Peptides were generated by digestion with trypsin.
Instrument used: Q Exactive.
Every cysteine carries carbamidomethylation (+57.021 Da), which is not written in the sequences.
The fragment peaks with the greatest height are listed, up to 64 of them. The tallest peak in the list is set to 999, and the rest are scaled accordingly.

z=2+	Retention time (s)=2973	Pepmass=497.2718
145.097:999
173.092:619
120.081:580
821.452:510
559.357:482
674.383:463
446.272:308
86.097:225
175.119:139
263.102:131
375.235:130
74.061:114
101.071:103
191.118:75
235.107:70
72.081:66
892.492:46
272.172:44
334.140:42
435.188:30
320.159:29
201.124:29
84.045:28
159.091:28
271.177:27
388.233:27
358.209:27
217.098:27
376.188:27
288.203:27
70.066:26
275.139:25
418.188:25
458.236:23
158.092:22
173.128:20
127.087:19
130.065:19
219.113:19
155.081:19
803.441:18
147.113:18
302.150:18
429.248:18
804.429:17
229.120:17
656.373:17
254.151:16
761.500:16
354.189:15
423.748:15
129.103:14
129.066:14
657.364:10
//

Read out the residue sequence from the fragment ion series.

From precursor m/z 497.2718 and charge 2+, the neutral mass comes to 992.529 Da.

y series, read from the C-terminus, beginning at water plus a proton (19.018):
y1 175.119: +156.101 = R
y2 288.203: +113.084 = L/I
y3 375.235: +87.032 = S
y4 446.272: +71.037 = A
y5 559.357: +113.085 = L/I
y6 674.383: +115.026 = D
y7 821.452: +147.069 = F
y8 892.492: +71.040 = A
Gap from the last y ion to MH+: 101.04 = T

The b ladder begins at 1.007 (a proton) and is read from the N-terminus:
b2 173.092: +172.085 = a gap (could be A + T, in either order)
b3 320.159: +147.067 = F
b4 435.188: +115.029 = D

Matched peptide: TAFDLASLR. Calculated mass: 992.529 Da. Caveat: nothing in these steps tells L from I.

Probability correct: 99%
Identified fragments: 175.12: y1, 288.20: y2, 375.24: y3, 446.27: y4, 559.36: y5, 674.38: y6, 821.45: y7, 892.49: y8, 173.09: b2, 320.16: b3, 435.19: b4, 158.09: y1-NH3, 271.18: y2-NH3, 358.21: y3-NH3, 429.25: y4-NH3, 656.37: y6-H2O, 657.36: y6-NH3, 803.44: y7-H2O, 804.43: y7-NH3, 155.08: b2-H2O, 302.15: b3-H2O, 74.06: a1, 145.10: a2, 173.13: int(SL-CO), 191.12: int(AF-CO), 201.12: int(SL), 219.11: int(AF), 229.12: int(DL), 235.11: int(FD-CO), 263.10: int(FD), 334.14: int(AFD), 376.19: int(FDL), 86.10: Imm-L/I, 120.08: Imm-F